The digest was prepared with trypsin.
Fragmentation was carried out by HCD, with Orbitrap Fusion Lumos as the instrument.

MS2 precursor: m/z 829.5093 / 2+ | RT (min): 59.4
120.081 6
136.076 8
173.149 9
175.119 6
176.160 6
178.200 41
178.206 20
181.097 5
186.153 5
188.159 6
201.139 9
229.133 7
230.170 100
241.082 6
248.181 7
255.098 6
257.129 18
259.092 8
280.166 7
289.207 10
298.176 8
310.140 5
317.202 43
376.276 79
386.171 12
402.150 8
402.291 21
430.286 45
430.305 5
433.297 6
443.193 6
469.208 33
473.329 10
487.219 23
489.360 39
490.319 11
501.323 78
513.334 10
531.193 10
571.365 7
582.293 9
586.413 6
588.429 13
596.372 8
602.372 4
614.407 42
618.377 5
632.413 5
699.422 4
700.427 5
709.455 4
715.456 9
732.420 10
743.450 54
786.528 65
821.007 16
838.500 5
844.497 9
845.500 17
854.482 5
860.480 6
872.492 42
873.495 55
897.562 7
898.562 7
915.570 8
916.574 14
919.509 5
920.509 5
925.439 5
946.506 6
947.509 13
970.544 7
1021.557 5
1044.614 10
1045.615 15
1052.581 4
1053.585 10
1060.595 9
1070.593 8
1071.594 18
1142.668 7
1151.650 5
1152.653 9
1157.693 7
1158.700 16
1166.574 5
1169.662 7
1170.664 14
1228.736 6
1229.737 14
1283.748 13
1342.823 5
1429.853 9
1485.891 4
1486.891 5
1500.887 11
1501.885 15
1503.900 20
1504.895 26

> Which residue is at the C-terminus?
Lysine (K).

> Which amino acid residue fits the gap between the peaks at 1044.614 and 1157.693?
Gap of 113.079 observed, consistent with residue mass 113.084 for leucine or isoleucine (L/I).

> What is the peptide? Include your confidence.
[+229.1629]-SLALEEPTVIK[+229.1629] (prob. 99%)

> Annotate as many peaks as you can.
230.170 is tag ion; 241.082 is int EE-18; 259.092 is int EE; 280.166 is int PTV-18; 289.207 is a1; 298.176 is int PTV; 317.202 is b1; 376.276 is y1; 402.291 is a2; 430.286 is b2; 473.329 is a3; 489.360 is y2; 501.323 is b3; 586.413 is a4; 588.429 is y3; 614.407 is b4; 715.456 is a5; 743.450 is b5; 786.528 is y5; 844.497 is a6; 854.482 is b6-18; 872.492 is b6; 897.562 is y6-18; 898.562 is y6-18 M+1; 915.570 is y6; 1044.614 is y7; 1052.581 is b8-18; 1070.593 is b8; 1151.650 is b9-18; 1157.693 is y8; 1169.662 is b9; 1228.736 is y9